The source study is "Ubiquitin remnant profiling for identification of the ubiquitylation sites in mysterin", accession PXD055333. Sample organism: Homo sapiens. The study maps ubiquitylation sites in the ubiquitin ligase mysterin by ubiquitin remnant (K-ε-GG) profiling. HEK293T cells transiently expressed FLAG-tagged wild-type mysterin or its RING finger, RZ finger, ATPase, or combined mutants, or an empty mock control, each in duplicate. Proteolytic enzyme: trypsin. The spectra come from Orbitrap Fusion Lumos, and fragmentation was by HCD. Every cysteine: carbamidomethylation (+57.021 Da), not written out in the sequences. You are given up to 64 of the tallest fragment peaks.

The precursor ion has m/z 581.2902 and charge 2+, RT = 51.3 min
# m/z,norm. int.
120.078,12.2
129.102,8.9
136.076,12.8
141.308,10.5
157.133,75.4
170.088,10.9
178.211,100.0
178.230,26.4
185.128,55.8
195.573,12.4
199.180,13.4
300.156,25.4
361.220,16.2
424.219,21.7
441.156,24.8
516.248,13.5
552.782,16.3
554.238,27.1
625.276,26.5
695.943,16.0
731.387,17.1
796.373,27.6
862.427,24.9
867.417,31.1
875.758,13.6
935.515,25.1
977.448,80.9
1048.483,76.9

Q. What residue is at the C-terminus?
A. Y, that is, tyrosine.

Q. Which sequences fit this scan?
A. IADMGHLK[+114.0429]Y [high, 99%]

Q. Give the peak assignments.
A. 136.076 -> Imm-Y | 157.133 -> a2 | 185.128 -> b2 | 300.156 -> b3 | 424.219 -> y2 | 441.156 -> int. DMGH | 625.276 -> b6 | 731.387 -> y5 | 862.427 -> y6 | 977.448 -> y7 | 1048.483 -> y8